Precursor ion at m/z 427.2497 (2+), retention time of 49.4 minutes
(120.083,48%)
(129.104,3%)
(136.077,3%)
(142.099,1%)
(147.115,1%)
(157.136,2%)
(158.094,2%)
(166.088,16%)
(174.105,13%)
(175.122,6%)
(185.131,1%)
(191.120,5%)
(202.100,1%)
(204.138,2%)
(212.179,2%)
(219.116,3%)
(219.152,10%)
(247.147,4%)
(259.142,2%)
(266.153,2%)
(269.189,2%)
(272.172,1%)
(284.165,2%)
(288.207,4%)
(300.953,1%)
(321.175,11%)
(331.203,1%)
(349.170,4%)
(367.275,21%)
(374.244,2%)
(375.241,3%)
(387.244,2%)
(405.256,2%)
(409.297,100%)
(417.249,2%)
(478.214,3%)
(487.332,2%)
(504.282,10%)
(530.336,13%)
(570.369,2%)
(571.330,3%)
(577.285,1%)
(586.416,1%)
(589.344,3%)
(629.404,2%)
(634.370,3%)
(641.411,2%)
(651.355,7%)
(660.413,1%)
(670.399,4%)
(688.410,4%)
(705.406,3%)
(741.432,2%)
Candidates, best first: none found

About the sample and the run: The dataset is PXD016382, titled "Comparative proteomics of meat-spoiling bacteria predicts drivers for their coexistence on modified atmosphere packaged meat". Experimental condition: material: bacterial cells; medium: meat simulation medium; time: exponential growth phase. Protein digestion was performed with trypsin. Tandem mass spectra were obtained on Q Exactive HF-X by means of HCD fragmentation.